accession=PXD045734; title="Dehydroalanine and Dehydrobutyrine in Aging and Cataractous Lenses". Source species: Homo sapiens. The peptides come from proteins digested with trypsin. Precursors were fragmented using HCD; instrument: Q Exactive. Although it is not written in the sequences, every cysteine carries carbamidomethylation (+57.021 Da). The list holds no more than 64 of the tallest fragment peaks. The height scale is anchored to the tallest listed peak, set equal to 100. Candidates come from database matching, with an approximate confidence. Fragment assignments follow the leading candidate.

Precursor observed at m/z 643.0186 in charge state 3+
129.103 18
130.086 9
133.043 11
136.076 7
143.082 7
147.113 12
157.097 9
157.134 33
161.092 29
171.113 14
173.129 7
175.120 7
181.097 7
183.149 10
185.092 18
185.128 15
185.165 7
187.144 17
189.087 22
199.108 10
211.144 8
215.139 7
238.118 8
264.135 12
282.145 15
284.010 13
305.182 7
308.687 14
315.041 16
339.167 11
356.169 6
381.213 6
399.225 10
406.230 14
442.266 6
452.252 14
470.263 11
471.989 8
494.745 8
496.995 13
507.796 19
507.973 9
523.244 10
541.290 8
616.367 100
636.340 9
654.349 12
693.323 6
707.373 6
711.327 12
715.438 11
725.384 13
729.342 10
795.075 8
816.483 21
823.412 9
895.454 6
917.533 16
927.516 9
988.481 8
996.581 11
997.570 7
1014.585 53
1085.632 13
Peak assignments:
147.113 → y1
305.182 → y3
406.230 → y4
616.367 → y6
308.687 → y6++
715.438 → y7
816.483 → y8
917.533 → y9
1014.585 → y10
507.796 → y10++
189.087 → b2
729.342 → b8
129.103 → y1-H2O
130.086 → y1-NH3
996.581 → y10-H2O
711.327 → b8-H2O
895.454 → b10-H2O
161.092 → a2
157.097 → internal-SP-CO
157.134 → internal-LA-CO
171.113 → internal-PT-CO
181.097 → internal-PT-H2O
183.149 → internal-PI-CO
185.092 → internal-SP
185.128 → internal-LA
187.144 → internal-TL-CO
199.108 → internal-PT
211.144 → internal-PI
215.139 → internal-TL
264.135 → internal-PSP-H2O
282.145 → internal-PSP
339.167 → internal-PSPG
399.225 → internal-PTTV
470.263 → internal-PGTTL
Hits:
1. TSPSPGTTLAPTTVPITSAK | 99%
Mods: none | Theoretical neutral mass: 1926.0310 Da | Intensity explained: 69% | Cleavages seen: 10 of 19 | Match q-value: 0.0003 | Protein: Beta-crystallin B1 (CRYBB1, P53674) | Position in protein: 31-50 | Species: Homo sapiens | Neutral mass: 1926.034 Da | Residues the ladder does not order: T1-S2, P3-T8, L9-A10, P15-I16, S18-A19